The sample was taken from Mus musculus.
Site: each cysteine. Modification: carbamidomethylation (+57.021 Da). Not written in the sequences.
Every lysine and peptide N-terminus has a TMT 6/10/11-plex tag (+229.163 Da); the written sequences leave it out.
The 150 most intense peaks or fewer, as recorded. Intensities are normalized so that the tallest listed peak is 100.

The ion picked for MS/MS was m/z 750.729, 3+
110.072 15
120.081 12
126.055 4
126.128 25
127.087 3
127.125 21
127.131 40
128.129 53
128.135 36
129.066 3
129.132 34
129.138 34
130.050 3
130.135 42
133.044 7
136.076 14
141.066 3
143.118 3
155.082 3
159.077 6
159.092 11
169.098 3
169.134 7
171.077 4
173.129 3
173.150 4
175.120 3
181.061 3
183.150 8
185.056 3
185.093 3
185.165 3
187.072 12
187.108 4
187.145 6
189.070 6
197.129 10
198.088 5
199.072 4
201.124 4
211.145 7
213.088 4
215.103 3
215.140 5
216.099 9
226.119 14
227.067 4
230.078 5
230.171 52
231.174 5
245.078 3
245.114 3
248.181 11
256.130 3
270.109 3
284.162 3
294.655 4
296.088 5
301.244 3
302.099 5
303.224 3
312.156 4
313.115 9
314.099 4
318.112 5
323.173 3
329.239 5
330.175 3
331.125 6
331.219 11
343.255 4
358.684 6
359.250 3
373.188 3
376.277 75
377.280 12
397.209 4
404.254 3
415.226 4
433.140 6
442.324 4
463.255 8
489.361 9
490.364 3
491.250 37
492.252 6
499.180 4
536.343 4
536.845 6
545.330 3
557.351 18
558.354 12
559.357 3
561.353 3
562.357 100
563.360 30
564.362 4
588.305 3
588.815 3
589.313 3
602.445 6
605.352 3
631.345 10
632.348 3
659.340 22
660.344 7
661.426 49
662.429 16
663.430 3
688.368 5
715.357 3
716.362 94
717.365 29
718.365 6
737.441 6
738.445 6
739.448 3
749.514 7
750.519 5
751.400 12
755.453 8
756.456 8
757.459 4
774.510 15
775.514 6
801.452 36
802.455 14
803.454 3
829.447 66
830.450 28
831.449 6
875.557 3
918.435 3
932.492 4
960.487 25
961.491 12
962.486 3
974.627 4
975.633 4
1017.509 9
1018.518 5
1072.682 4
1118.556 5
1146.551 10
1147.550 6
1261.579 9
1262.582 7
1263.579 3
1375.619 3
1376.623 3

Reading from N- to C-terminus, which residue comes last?
Lysine, i.e. K.

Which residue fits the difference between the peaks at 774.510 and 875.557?
The residue matching the gap of 101.047 is threonine (T), residue mass 101.048.

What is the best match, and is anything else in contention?
1. TCPAGIMGEN[+0.9840]NTLVWK [85%]
2. TCPAGIMGENN[+0.9840]TLVWK [15%]

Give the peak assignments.
126.128 = reporter, 127.125 = reporter, 127.131 = reporter, 128.129 = reporter, 128.135 = reporter, 129.066 = int. AG, 129.132 = reporter, 129.138 = reporter, 130.135 = reporter, 133.044 = C(cam) immonium, 159.077 = int. GE-CO, 159.092 = W immonium, 169.098 = int. PA, 187.072 = int. GE, 187.145 = int. TL-CO, 189.070 = int. MG, 197.129 = int. TL-H2O, 198.088 = int. NT-H2O, 215.140 = int. TL, 216.099 = int. NT, 226.119 = int. PAG, 227.067 = int. EN[+0.9840]-H2O, 230.078 = int. N[+0.9840]N, 230.171 = tag ion, 231.174 = tag ion 13C, 245.078 = int. EN[+0.9840], 302.099 = int. GEN[+0.9840], 303.224 = a1, 313.115 = int. N[+0.9840]NT-H2O, 318.112 = int. MGE, 331.125 = int. N[+0.9840]NT, 331.219 = b1, 359.250 = y1-NH3, 373.188 = int. AGIM, 376.277 = y1, 377.280 = y1 13C, 433.140 = int. MGEN[+0.9840], 463.255 = a2, 491.250 = b2, 492.252 = b2 13C, 545.330 = y2-NH3, 562.357 = y2, 563.360 = y2 13C, 564.362 = y2 13C2, 588.305 = b3, 631.345 = a4, 632.348 = a4 13C, 659.340 = b4, 660.344 = b4 13C, 661.426 = y3, 662.429 = y3 13C, 663.430 = y3 13C2, 688.368 = a5, 716.362 = b5, 717.365 = b5 13C, 718.365 = b5 13C2, 774.510 = y4, 775.514 = y4 13C, 801.452 = a6, 802.455 = a6 13C, 803.454 = a6 13C2, 829.447 = b6, 830.450 = b6 13C, 831.449 = b6 13C2, 875.557 = y5, 932.492 = a7, 960.487 = b7, 961.491 = b7 13C, 962.486 = b7 13C2, 1017.509 = b8, 1018.518 = b8 13C, 1118.556 = a9, 1146.551 = b9, 1147.550 = b9 13C, 1261.579 = b10, 1262.582 = b10 13C, 1263.579 = b10 13C2, 1375.619 = b11, 1376.623 = b11 13C

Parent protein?
Epidermal growth factor receptor (Egfr, Q01279), residues 594 to 609.

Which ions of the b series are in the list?
b1, b2, b3, b4, b5, b6, b7, b8, b9, b10 and b11.